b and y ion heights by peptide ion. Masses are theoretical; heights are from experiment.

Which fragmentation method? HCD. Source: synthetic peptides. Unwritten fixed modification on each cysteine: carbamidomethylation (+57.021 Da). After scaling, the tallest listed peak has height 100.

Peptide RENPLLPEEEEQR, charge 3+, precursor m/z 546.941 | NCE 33
175.119 35 y1
249.127 16 b4^2
286.151 8 b2
303.178 17 y2
305.669 3 b5^2
400.194 85 b3
432.220 6 y3
458.704 37 y7^2
497.247 4 b4
515.246 5 y8^2
561.263 12 y4
610.331 65 b5
690.305 31 y5
723.415 47 b6
819.348 23 y6
916.401 100 y7
1029.485 11 y8

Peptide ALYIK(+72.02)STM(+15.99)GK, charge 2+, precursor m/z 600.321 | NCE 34
147.113 24 y1
185.128 53 b2
204.134 15 y2
348.192 48 b3
351.170 19 y3
370.186 6 y6^2
426.728 18 y7^2
452.217 22 y4
508.260 7 y8^2
539.249 64 y5
739.365 100 y6
852.450 57 y7
1015.513 25 y8

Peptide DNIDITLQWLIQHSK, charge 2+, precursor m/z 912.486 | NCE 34
147.113 6 y1
230.077 100 b2
234.145 9 y2
343.161 23 b3
371.204 33 y3
458.188 45 b4
499.262 28 y4
571.272 6 b5
576.830 2 y9^2
612.346 26 y5
672.320 8 b6
683.896 2 y11^2
725.430 21 y6
741.409 2 y12^2
785.404 3 b7
911.510 29 y7
1039.568 16 y8
1099.542 5 b9
1152.652 21 y9
1212.626 2 b10
1253.700 50 y10
1366.784 9 y11
1481.811 19 y12

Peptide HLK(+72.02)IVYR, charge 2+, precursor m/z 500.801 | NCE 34
175.119 23 y1
251.150 39 b2
338.182 5 y2
375.729 1 y5^2
432.271 1 y6^2
437.251 8 y3
451.266 7 b3
550.335 26 y4
564.350 6 b4
663.419 5 b5
750.451 100 y5
826.482 1 b6
863.535 75 y6

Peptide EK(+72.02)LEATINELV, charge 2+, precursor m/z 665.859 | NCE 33
118.086 17 y1
231.170 81 y2
330.166 61 b2
372.692 4 b6^2
429.234 7 b7^2
443.250 67 b3
550.777 7 b9^2
572.293 30 b4
607.319 5 b10^2
643.330 42 b5
744.377 100 b6
857.461 20 b7
971.504 21 b8
1100.547 39 b9

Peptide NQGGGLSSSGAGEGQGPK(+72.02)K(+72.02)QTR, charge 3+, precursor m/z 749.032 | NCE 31
175.119 44 y1
243.109 46 b2
276.167 32 y2
300.130 6 b3
302.674 1 y4^2
357.152 9 b4
402.732 5 y5^2
404.225 43 y3
451.259 41 y6^2
479.769 13 y7^2
527.257 12 b6
543.799 1 y8^2
572.309 2 y9^2
604.341 38 y4
614.289 7 b7
665.341 11 y11^2
700.860 5 y12^2
701.321 5 b8
729.371 6 y13^2
788.353 1 b9
804.457 8 y5
845.375 5 b10
901.510 61 y6
958.532 100 y7
973.433 2 b12
1001.993 3 y20^2
1086.590 11 y8
1102.476 6 b13
1143.612 24 y9
1159.497 1 b14
1272.654 6 y10
1287.556 1 b15
1329.676 2 y11
1344.578 1 b16
1400.713 1 y12

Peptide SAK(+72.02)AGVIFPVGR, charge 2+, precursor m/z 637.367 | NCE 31
159.076 15 b2
175.119 11 y1
232.140 11 y2
359.193 92 b3
428.262 57 y4
430.230 16 b4
458.274 1 y9^2
487.251 8 b5
558.332 11 y10^2
575.330 51 y5
586.320 8 b6
688.414 61 y6
699.404 1 b7
787.482 18 y7
844.504 99 y8
915.541 100 y9
1042.593 1 b10
1115.657 6 y10

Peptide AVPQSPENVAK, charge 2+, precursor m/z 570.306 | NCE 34
147.113 18 y1
171.113 12 b2
218.150 21 y2
317.218 3 y3
329.182 5 y6^2
431.261 8 y4
483.256 2 b5
485.254 95 y9^2
560.304 4 y5
657.357 42 y6
744.389 100 y7
823.394 4 b8
872.447 21 y8
969.500 38 y9

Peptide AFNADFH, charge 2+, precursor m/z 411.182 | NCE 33
156.077 100 y1
219.113 11 b2
245.108 2 y4^2
302.130 1 y5^2
303.145 50 y2
333.156 2 b3
404.193 1 b4
418.172 13 y3
489.209 12 y4
603.252 19 y5
750.321 1 y6